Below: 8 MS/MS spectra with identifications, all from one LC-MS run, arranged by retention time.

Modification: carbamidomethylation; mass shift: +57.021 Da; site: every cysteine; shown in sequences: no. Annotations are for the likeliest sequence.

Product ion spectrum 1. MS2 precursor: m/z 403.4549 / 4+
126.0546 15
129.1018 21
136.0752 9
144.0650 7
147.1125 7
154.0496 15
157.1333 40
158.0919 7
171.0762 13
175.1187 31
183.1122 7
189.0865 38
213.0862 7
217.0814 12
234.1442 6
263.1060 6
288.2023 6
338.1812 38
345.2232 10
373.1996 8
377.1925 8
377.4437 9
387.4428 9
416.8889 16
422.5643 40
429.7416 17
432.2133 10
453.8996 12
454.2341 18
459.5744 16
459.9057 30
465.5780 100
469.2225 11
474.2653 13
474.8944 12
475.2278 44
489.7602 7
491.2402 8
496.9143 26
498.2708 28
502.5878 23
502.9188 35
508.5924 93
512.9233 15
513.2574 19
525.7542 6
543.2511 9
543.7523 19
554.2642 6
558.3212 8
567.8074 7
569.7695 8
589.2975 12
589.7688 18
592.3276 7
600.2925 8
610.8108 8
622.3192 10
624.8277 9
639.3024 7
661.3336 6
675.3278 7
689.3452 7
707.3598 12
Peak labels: 158.0919 y1-NH3; 175.1187 y1; 189.0865 a2; 217.0814 b2; 288.2023 y2; 345.2232 y3; 373.1996 y6 2+; 422.5643 y10 3+; 429.7416 y7 2+; 465.5780 y11 3+; 474.2653 y4; 489.7602 y8-NH3 2+; 498.2708 y8 2+; 508.5924 y12 3+; 567.8074 y9-NH3 2+; 589.2975 y5; 624.8277 y10-NH3 2+; 689.3452 y11-NH3 2+
Suggested sequence: SEENRHLRDEGLR
Conf.: very high, 99%
Other possibilities: none close

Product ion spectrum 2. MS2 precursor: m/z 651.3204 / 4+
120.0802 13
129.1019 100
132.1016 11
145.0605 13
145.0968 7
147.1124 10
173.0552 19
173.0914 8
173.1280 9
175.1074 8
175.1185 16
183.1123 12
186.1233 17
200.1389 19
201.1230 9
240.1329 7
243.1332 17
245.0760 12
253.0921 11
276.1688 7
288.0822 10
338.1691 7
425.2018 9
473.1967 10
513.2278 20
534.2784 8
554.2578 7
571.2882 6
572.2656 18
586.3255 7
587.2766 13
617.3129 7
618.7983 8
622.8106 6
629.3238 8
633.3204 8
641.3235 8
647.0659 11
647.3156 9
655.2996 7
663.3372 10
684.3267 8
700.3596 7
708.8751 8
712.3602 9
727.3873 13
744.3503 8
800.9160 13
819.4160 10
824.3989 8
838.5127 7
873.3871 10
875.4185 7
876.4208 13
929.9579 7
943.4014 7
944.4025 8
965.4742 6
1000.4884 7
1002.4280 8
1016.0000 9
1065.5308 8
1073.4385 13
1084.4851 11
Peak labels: 120.0802 immonium F; 132.1016 y1; 145.0605 a2; 145.0968 internal TA-CO; 173.0552 b2; 173.0914 internal TA; 173.1280 internal VT-CO; 183.1123 internal VT-H2O; 186.1233 internal GK; 200.1389 internal AK; 201.1230 internal VT; 243.1332 y2-H2O; 245.0760 internal DE; 253.0921 internal HD; 276.1688 internal FK; 288.0822 b3; 473.1967 b5; 513.2278 y4; 534.2784 y13 3+; 554.2578 b6-H2O; 572.2656 b6; 641.3235 y5; 647.0659 p-NH3 4+; 647.3156 p-NH3 4+ isotope; 655.2996 b7-H2O; 663.3372 y11 2+; 712.3602 y6; 727.3873 y12 2+; 744.3503 b8; 800.9160 y13 2+; 824.3989 b22 3+; 873.3871 b9; 929.9579 y15 2+; 965.4742 y16 2+; 1002.4280 b10; 1016.0000 y17 2+; 1065.5308 y18 2+; 1084.4851 y9
Suggested sequence: N(+0.98)GDGKVTAEEFKLKDQEAKHDEL
Conf.: very high, 99%
Other possibilities: none close

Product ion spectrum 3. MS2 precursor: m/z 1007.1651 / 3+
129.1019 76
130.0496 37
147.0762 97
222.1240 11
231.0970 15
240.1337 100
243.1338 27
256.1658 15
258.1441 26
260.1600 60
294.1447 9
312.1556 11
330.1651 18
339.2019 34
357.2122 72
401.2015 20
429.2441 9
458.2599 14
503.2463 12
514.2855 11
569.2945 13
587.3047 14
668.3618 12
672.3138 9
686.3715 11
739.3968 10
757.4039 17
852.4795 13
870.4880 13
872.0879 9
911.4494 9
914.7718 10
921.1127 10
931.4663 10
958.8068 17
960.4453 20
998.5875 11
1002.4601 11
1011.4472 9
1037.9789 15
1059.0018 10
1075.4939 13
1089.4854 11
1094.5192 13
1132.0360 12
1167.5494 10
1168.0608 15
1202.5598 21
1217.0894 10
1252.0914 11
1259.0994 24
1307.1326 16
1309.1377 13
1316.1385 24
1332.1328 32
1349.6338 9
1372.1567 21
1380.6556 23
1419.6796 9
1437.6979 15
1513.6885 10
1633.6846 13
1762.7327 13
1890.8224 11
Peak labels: 130.0496 y1-NH3; 147.0762 y1; 231.0970 internal TE; 240.1337 b2-H2O; 243.1338 y2-NH3; 258.1441 b2; 260.1600 y2; 312.1556 internal VTE-H2O; 330.1651 internal VTE; 339.2019 b3-H2O; 357.2122 b3; 401.2015 internal TEVA; 458.2599 b4; 569.2945 b5-H2O; 587.3047 b5; 668.3618 b6-H2O; 686.3715 b6; 739.3968 b7-H2O; 757.4039 b7; 852.4795 b8-H2O; 870.4880 b8; 931.4663 y8; 998.5875 b9; 1011.4472 y18 2+; 1075.4939 y19 2+; 1132.0360 y20 2+; 1167.5494 y21 2+; 1168.0608 y21 2+ isotope; 1202.5598 y10-NH3; 1217.0894 y22 2+; 1307.1326 b24-H2O 2+; 1316.1385 b24 2+; 1332.1328 y24 2+; 1372.1567 b25-NH3 2+; 1380.6556 b25 2+; 1419.6796 y12
Suggested sequence: EKVTEVALKGEGTEEAECKKDDALELQ
Conf.: very high, 99%
Other possibilities: none close

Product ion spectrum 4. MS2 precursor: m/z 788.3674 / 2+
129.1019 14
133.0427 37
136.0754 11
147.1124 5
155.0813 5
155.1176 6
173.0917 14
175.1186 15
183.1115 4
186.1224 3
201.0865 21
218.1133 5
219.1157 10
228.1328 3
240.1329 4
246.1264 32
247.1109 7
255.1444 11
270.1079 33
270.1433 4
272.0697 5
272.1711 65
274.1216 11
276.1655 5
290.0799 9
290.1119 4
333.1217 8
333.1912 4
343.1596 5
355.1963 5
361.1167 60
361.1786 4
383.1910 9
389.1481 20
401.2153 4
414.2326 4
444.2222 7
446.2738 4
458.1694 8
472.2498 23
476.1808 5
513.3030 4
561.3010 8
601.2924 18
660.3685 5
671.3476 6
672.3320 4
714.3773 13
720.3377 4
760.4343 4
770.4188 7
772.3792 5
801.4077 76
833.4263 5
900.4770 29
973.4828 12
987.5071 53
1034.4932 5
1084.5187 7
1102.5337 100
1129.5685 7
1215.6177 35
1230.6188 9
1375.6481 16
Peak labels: 133.0427 immonium C(cam); 173.0917 a2; 175.1186 y1; 201.0865 b2; 246.1264 internal CI-CO; 255.1444 y2-NH3; 272.0697 internal EC-H2O; 272.1711 y2; 274.1216 internal CI; 290.0799 internal EC; 333.1217 a3; 361.1167 b3; 389.1481 internal CID; 401.2153 y3; 472.2498 y4; 476.1808 internal CIDS; 601.2924 y5; 714.3773 y6; 801.4077 y7; 900.4770 y8; 987.5071 y9; 1084.5187 y10-H2O; 1102.5337 y10; 1215.6177 y11; 1375.6481 y12
Suggested sequence: AECIDSVSLEAEPR
Conf.: very high, 99%
Other possibilities: none close

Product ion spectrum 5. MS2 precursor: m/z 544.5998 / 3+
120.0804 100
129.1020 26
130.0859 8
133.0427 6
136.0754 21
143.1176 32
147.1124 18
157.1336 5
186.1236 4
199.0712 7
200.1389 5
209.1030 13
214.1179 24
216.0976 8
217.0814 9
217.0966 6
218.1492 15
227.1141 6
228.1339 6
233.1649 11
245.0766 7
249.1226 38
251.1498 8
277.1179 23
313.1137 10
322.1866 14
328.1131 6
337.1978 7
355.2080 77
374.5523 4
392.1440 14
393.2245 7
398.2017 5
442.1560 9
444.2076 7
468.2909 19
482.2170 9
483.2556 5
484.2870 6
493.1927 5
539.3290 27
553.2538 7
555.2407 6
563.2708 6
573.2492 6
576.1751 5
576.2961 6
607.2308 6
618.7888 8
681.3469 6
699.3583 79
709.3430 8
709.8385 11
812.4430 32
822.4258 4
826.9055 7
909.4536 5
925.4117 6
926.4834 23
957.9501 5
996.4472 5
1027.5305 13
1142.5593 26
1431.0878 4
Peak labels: 120.0804 immonium F; 129.1020 y1-H2O; 130.0859 y1-NH3; 133.0427 immonium C(cam); 147.1124 y1; 186.1236 a2; 199.0712 internal DT-H2O; 200.1389 y2-H2O; 209.1030 internal HA; 214.1179 b2; 216.0976 internal TN; 217.0814 internal DT; 218.1492 y2; 228.1339 internal NL; 245.0766 internal ED; 249.1226 internal FE-CO; 251.1498 internal IH; 277.1179 internal FE; 322.1866 internal AIH; 337.1978 y3-H2O; 355.2080 y3; 392.1440 internal FED; 393.2245 internal AIHA; 444.2076 internal DTNL; 468.2909 y4; 482.2170 internal CAIH; 493.1927 internal FEDT; 539.3290 y5; 563.2708 y10-NH3 2+; 699.3583 y6; 709.8385 y12 2+; 812.4430 y7; 909.4536 y8-NH3; 926.4834 y8; 1027.5305 y9; 1142.5593 y10
Suggested sequence: (+43.01)-GLFEDTNLCAIHAK
Conf.: very high, 99%
Other possibilities: none close

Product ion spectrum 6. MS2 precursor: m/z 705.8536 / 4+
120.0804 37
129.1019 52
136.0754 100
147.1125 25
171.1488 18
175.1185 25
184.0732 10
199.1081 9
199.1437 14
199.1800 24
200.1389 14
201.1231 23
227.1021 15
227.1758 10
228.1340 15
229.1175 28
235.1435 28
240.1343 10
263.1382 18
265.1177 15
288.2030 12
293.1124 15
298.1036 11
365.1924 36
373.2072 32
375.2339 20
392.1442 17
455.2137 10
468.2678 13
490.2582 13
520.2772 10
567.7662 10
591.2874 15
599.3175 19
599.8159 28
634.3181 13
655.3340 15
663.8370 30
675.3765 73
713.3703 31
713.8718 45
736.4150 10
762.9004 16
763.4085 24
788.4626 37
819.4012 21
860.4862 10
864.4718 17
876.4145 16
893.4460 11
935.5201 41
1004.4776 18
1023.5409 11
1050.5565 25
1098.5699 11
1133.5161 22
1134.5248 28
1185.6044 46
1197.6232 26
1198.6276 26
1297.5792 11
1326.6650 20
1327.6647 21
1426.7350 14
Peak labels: 120.0804 immonium F; 136.0754 immonium Y; 171.1488 internal VV-CO; 175.1185 y1; 199.1081 internal PE-CO; 199.1437 internal VV; 200.1389 a2; 201.1231 internal SI; 227.1021 internal PE; 228.1340 b2; 229.1175 internal LD; 235.1435 internal YV-CO; 263.1382 internal YV; 265.1177 internal EY-CO; 288.2030 y2; 293.1124 internal EY; 365.1924 b3; 375.2339 y3; 392.1442 internal EFD; 455.2137 internal PELD; 468.2678 y8 2+; 490.2582 y4; 591.2874 b5; 599.3175 y10 2+; 599.8159 y10 2+ isotope; 663.8370 y11 2+; 675.3765 y6; 713.3703 y12 2+; 713.8718 y12 2+ isotope; 762.9004 y13 2+; 763.4085 y13 2+ isotope; 788.4626 y7; 819.4012 b7; 876.4145 b8; 935.5201 y8; 1004.4776 b9; 1050.5565 y9; 1133.5161 b10; 1134.5248 b10 isotope; 1197.6232 y10; 1198.6276 y10 isotope; 1326.6650 y11; 1327.6647 y11 isotope
Suggested sequence: NLHPELDGQEYVVEFDFLGKDSIR
Conf.: very high, 99%
Other possibilities: none close

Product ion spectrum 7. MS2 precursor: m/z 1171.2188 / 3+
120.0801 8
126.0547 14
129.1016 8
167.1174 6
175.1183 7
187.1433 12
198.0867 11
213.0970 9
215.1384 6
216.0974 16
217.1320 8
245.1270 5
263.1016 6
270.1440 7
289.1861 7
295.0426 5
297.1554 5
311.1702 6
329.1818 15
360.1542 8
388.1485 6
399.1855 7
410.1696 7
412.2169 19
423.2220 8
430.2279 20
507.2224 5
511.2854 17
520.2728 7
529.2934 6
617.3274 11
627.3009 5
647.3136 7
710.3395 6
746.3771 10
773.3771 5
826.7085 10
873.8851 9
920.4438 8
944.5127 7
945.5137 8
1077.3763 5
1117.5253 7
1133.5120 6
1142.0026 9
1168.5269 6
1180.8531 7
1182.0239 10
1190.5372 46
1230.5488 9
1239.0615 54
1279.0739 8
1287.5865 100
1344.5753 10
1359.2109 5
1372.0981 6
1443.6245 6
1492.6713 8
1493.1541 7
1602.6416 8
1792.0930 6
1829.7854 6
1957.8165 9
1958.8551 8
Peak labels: 120.0801 immonium F; 187.1433 a2; 198.0867 internal NT-H2O; 213.0970 y2; 215.1384 b2; 216.0974 internal NT; 217.1320 internal FP-CO; 245.1270 internal FP; 263.1016 internal FD; 311.1702 b3-H2O; 329.1818 b3; 360.1542 internal DFP; 410.1696 internal FDF; 412.2169 b4-H2O; 423.2220 internal PPLD; 430.2279 b4; 507.2224 internal FDFP; 511.2854 b5-H2O; 520.2728 internal PPPLD; 529.2934 b5; 617.3274 internal PPPPLD; 773.3771 b7-H2O; 920.4438 b8-H2O; 1133.5120 y19-NH3 2+; 1142.0026 y19 2+; 1182.0239 y20-NH3 2+; 1190.5372 y20 2+; 1230.5488 y21-NH3 2+; 1239.0615 y21 2+; 1279.0739 y22-NH3 2+; 1287.5865 y22 2+; 1344.5753 y11; 1602.6416 y13; 1829.7854 y15; 1957.8165 y16
Suggested sequence: TLNTVFDFPPPPLDQVQEEECEVERVTEHG
Conf.: high, 90%
Other possibilities: none close

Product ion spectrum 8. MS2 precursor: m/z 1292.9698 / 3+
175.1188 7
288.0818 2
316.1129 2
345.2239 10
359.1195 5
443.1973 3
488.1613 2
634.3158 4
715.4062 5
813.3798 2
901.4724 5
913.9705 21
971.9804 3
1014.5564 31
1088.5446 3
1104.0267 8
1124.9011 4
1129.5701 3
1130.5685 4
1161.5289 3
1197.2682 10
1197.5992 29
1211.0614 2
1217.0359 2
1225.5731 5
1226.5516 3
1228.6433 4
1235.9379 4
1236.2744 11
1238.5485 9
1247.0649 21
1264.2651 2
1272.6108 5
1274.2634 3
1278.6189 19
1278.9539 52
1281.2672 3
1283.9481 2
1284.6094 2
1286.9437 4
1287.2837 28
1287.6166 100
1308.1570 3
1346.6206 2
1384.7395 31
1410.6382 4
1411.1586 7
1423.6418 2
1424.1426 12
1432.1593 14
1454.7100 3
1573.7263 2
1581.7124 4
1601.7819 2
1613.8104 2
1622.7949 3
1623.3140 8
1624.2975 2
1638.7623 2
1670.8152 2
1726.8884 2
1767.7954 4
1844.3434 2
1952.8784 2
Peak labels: 175.1188 y1; 288.0818 b2; 316.1129 internal DAE; 345.2239 y3; 359.1195 b3; 443.1973 internal DRNG; 488.1613 b4; 715.4062 y6; 901.4724 y8; 913.9705 y17 2+; 1014.5564 y9; 1104.0267 b18 2+; 1197.2682 y32 3+; 1197.5992 y32 3+ isotope; 1228.6433 y11; 1238.5485 b21-NH3 2+; 1247.0649 b21 2+; 1286.9437 p-H2O 3+; 1287.2837 p-NH3 3+; 1287.6166 p-NH3 3+ isotope; 1384.7395 y13; 1423.6418 b25-NH3 2+; 1432.1593 b25 2+
Suggested sequence: (+43.01)-Q(+0.98)DAEQPTRYETLFQALDRNGDGVVDIGELQEGLR
Conf.: high, 90%
Other possibilities: none close

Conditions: The sample was prepared from Homo sapiens. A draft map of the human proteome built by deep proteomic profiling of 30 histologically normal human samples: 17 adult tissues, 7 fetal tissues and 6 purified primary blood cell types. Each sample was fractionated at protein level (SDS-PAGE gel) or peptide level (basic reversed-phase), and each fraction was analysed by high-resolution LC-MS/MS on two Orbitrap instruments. Fragmented by HCD.